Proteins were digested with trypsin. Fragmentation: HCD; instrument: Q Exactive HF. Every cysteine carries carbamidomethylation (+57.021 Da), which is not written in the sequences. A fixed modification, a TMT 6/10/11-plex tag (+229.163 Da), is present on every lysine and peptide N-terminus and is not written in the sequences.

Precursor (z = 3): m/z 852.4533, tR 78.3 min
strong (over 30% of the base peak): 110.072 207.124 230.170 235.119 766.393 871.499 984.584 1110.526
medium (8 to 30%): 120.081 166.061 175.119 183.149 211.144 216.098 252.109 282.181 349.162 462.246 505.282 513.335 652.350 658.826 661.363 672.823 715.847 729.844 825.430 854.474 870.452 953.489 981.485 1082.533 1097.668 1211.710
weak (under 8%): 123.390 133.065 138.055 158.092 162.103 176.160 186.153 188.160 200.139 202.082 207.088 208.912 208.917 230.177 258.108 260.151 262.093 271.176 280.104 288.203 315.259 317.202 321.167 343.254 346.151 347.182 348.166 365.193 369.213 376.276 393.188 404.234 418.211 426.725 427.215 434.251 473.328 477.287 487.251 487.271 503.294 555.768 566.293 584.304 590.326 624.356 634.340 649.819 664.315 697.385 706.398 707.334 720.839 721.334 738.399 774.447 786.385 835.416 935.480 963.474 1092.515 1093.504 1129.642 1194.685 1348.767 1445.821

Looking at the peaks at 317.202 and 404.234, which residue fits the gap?
Spacing 87.032 -> serine (S), residue mass 87.032.

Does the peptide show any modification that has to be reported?
No, there is none to report.

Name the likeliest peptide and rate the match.
SSTFNSQEPHNILPLASSQIR (prob. 99%)

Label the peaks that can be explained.
110.072 -> imm. H, 120.081 -> imm. F, 158.092 -> y1-NH3, 175.119 -> y1, 183.149 -> int(LP-CO), 202.082 -> int(NS), 207.124 -> int(PH-CO), 211.144 -> int(LP), 216.098 -> int(SQ), 230.170 -> cleaved tag, 235.119 -> int(PH), 252.109 -> int(HN), 258.108 -> int(QE), 271.176 -> y2-NH3, 282.181 -> int(PLA), 288.203 -> y2, 317.202 -> b1, 349.162 -> int(PHN), 365.193 -> int(HNI), 369.213 -> int(PLAS), 404.234 -> b2, 462.246 -> int(PHNI), 477.287 -> a3, 487.271 -> b3-H2O, 503.294 -> y4, 505.282 -> b3, 584.304 -> int(PLASSQ), 590.326 -> y5, 624.356 -> a4, 634.340 -> b4-H2O, 652.350 -> b4, 661.363 -> y6, 664.315 -> b10-NH3^2, 672.823 -> b10^2, 720.839 -> b11-H2O^2, 721.334 -> b11-NH3^2, 729.844 -> b11^2, 738.399 -> a5, 766.393 -> b5, 774.447 -> y7, 786.385 -> b12^2, 835.416 -> b6-H2O, 854.474 -> y8-NH3, 871.499 -> y8, 953.489 -> a7, 963.474 -> b7-H2O, 981.485 -> b7, 984.584 -> y9, 1082.533 -> a8, 1092.515 -> b8-H2O, 1093.504 -> b8-NH3, 1097.668 -> y10, 1110.526 -> b8, 1194.685 -> y11-NH3, 1211.710 -> y11, 1348.767 -> y12, 1445.821 -> y13

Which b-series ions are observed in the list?
b1, b2, b3, b4, b5, b7, b8, b10, b11 and b12.